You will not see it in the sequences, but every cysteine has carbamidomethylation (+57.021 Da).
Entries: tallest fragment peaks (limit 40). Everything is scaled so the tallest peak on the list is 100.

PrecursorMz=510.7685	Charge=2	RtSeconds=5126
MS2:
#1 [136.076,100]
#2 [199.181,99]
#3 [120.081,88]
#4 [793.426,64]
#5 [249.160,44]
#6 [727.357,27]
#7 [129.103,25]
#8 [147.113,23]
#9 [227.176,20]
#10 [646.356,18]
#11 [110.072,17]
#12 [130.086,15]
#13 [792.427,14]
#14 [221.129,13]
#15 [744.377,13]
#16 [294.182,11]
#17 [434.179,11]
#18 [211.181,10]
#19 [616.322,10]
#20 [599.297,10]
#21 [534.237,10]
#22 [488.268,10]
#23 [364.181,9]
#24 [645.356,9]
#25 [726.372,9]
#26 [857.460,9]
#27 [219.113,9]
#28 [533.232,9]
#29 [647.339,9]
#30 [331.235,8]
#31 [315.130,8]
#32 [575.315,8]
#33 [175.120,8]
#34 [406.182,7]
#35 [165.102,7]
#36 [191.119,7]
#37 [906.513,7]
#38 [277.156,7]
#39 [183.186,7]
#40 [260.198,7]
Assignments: 147.113 -> y(1), 294.182 -> y(2), 488.268 -> y(4), 616.322 -> y(5), 744.377 -> y(6), 857.460 -> y(7), 277.156 -> b(2), 727.357 -> b(6), 364.181 -> b(6) 2+, 129.103 -> y(1)-H2O, 130.086 -> y(1)-NH3, 599.297 -> y(5)-NH3, 249.160 -> a(2), 110.072 -> immonium H, 120.081 -> immonium F, 136.076 -> immonium Y
Potential peptides:
1) YLQQGHFK - very strong, 99%
Modifications: none
Elemental formula: C48H69N13O12
Theoretical neutral mass: 1019.5189 Da
Precursor error: +3.5 ppm
Explained intensity: 52%
Bond coverage: 6 of 7
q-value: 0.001
Order not fixed by the main ion series: G5-H6

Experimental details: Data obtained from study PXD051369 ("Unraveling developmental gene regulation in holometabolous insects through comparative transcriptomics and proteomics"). Sample origin: Bombyx mori. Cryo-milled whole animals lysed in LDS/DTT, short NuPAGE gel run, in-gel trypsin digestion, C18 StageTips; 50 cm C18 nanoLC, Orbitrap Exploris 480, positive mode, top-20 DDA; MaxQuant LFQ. Proteins were proteolysed with trypsin. The fragmentation method was HCD, and the measurements were made on Orbitrap Exploris 480.